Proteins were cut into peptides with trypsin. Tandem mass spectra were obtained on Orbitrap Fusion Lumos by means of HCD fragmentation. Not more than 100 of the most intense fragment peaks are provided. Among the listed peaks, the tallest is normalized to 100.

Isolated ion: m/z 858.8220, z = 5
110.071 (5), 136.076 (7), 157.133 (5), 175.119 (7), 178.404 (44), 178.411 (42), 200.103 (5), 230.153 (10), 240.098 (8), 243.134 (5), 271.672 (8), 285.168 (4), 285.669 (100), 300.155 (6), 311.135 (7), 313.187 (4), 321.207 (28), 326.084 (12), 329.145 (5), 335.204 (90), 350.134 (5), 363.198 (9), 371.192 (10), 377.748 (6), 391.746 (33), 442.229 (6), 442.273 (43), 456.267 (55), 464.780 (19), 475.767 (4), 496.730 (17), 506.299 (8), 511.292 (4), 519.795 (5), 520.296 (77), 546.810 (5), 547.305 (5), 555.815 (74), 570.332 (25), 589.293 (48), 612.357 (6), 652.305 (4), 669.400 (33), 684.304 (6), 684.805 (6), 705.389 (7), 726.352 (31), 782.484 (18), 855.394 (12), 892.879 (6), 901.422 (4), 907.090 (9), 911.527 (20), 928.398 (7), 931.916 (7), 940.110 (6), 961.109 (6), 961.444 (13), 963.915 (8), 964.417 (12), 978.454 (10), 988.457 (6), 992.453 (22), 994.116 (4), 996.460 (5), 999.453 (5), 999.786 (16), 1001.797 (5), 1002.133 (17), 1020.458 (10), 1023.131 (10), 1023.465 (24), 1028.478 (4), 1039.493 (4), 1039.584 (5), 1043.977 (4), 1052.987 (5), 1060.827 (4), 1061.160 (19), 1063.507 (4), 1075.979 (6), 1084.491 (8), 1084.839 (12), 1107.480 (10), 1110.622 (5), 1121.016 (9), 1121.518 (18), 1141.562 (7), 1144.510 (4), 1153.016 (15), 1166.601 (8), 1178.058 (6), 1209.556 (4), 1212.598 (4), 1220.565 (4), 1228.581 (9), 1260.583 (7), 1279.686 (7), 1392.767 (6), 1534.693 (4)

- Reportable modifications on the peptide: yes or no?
  Yes, list a TMTpro tag on the N-terminus and oxidation on M25.

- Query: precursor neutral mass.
  4289.074 Da [(m/z − 1.00728) × 5].

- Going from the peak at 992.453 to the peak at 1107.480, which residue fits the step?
  Spacing 115.027 -> aspartate (D), residue mass 115.027.

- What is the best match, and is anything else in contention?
  [TMTpro]-HQVLEQALADYAQTIHQLAASSQDM[Oxidation]IDHEHPESTR
Chance of being right: 99%

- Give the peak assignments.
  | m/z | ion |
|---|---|
| 175.12 | y1 |
| 363.20 | y3 |
| 589.29 | y5 |
| 726.35 | y6 |
| 855.39 | y7 |
| 992.45 | y8 |
| 496.73 | y8^2 |
| 1107.48 | y9 |
| 1220.57 | y10 |
| 684.30 | y11^2 |
| 892.88 | y15^2 |
| 928.40 | y16^2 |
| 963.92 | y17^2 |
| 1020.46 | y18^2 |
| 1084.49 | y19^2 |
| 1153.02 | y20^2 |
| 1209.56 | y21^2 |
| 961.11 | y25^3 |
| 999.45 | y26^3 |
| 1023.13 | y27^3 |
| 1060.83 | y28^3 |
| 442.27 | b1 |
| 570.33 | b2 |
| 285.67 | b2^2 |
| 669.40 | b3 |
| 335.20 | b3^2 |
| 782.48 | b4 |
| 391.75 | b4^2 |
| 911.53 | b5 |
| 456.27 | b5^2 |
| 1039.58 | b6 |
| 520.30 | b6^2 |
| 1110.62 | b7 |
| 555.82 | b7^2 |
| 612.36 | b8^2 |
| 705.39 | b10^2 |
| 652.31 | y11-CH4SO^2 |
| 931.92 | y17-CH4SO^2 |
| 988.46 | y18-CH4SO^2 |
| 1075.98 | y19-NH3^2 |
| 1121.02 | y20-CH4SO^2 |
| 1144.51 | y20-NH3^2 |
| 511.29 | b6-H2O^2 |
| 546.81 | b7-H2O^2 |
| 547.31 | b7-NH3^2 |
| 200.10 | QA internal |
| 243.13 | LE internal |
| 300.16 | LAD internal |
| 311.14 | EQA-H2O internal |
| 313.19 | QAL internal |
| 329.15 | EQA internal |
| 350.13 | ADY internal |
| 371.19 | LEQ internal |
| 442.23 | LEQA internal |
| 110.07 | Imm-H |
| 136.08 | Imm-Y |
| 684.81 | y11^2 isotope |
| 961.44 | y25^3 isotope |
| 964.42 | y17^2 isotope |
| 999.79 | y26^3 isotope |
| 1023.47 | y27^3 isotope |
| 1121.52 | y20-CH4SO^2 isotope |

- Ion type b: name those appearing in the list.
  b1, b2, b3, b4, b5, b6, b7, b8 and b10.

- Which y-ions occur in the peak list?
  y1, y3, y5, y6, y7, y8, y9, y10, y11, y15, y16, y17, y18, y19, y20, y21, y25, y26, y27 and y28.

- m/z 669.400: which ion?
  It is b3 at m/z 669.400: the first 3 residues (HQV), charge 1+.